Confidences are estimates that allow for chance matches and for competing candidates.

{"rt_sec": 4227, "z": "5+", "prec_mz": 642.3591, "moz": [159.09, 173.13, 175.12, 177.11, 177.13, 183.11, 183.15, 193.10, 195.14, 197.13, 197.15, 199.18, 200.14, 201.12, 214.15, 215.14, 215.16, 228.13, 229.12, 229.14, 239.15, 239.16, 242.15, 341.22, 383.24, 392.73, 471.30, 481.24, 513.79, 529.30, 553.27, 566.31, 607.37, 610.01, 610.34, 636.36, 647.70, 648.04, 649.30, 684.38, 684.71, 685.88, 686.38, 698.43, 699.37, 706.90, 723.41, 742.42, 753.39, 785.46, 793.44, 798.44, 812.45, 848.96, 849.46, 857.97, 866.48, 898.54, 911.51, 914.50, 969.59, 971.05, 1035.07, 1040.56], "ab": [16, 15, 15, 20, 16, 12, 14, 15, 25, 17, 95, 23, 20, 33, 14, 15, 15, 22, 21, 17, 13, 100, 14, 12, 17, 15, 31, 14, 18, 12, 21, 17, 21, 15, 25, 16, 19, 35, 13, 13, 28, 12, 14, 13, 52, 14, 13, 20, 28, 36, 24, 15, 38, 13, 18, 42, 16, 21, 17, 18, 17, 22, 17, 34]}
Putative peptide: LDDKNLLVEVQLLESKTYHALSNLPKAR - 99%
Modifications: none | Elemental formula: C143H239N39O44 | Precursor mass error: -2.2 ppm | Explained intensity: 45% | Backbone bonds with an ion: 17 of 27 | Protein: 26S proteasome non-ATPase regulatory subunit 11 (Rpn6, Q7KLV9) | Precursor neutral mass: 3206.759 Da | Stretches of unproven order: L1-D2, D3-L6, S15-K16, T17-H19, N23-L24, P25-A27
Peak identities:
699.37: b6
857.97: y15++
812.45: b7
785.46: y7
648.04: y17+++ M+1
1040.56: b9
201.12: a2
471.30: y4
610.34: y16+++ M+1
793.44: y14++
971.05: y17++
898.54: y8
229.12: b2
647.70: y17+++
849.46: y15-H2O++ M+1
914.50: y16++
969.59: y9
1035.07: y18++
911.51: b8
610.01: y16+++
175.12: y1
686.38: y12++ M+1
698.43: y6
848.96: y15-H2O++
723.41: y19+++
685.88: y12++
529.30: y14+++
341.22: int NLL

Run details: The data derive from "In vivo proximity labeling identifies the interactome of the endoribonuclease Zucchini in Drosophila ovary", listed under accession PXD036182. The sample originates from Drosophila melanogaster. Recorded for this sample: material: ovary; genotype: transgenic Zucchini-TurboID; treatment: bait: Zucchini-TurboID; extract: streptavidin-enriched biotinylated peptides. Protease for the digest: trypsin. Acquired on Orbitrap Eclipse with HCD.